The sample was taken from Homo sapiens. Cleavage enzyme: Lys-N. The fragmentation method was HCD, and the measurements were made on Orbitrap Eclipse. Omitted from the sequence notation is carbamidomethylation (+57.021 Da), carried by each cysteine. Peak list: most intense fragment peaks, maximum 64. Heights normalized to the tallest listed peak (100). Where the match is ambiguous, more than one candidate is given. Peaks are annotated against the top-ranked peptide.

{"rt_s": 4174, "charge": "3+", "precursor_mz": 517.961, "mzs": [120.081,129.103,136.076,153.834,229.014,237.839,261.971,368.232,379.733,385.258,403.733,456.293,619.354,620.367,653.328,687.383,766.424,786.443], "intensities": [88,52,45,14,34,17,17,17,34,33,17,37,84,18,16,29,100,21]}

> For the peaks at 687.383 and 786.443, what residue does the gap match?
Taking the difference yields 99.060, in agreement with valine (V), residue mass 99.068.

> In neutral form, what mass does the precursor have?
Neutral mass = 3 × (m/z − 1.00728) = 1550.861 Da.

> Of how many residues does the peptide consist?
It contains 13 residues.

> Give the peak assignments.
385.258 is y3+ +PRL | 456.293 is y4+ +A | 619.354 is y5+ +Y | 766.424 is y6+ +F | 129.103 is b2++ +KK | 687.383 is b6+ | 786.443 is b7+ +V | 368.232 is y3-NH3+ | 120.081 is imm. F | 136.076 is imm. Y

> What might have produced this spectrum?
KKAPDFVFYAPRL [0.99]

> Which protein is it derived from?
Moesin (MSN, P26038), residues 262 to 274 (shared; other genes: 2).

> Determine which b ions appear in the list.
b2, b6 and b7.

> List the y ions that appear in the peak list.
y3, y4, y5 and y6.

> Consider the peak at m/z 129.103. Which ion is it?
m/z 129.103 = b2++; the first 2 residues (KK), charge 2+.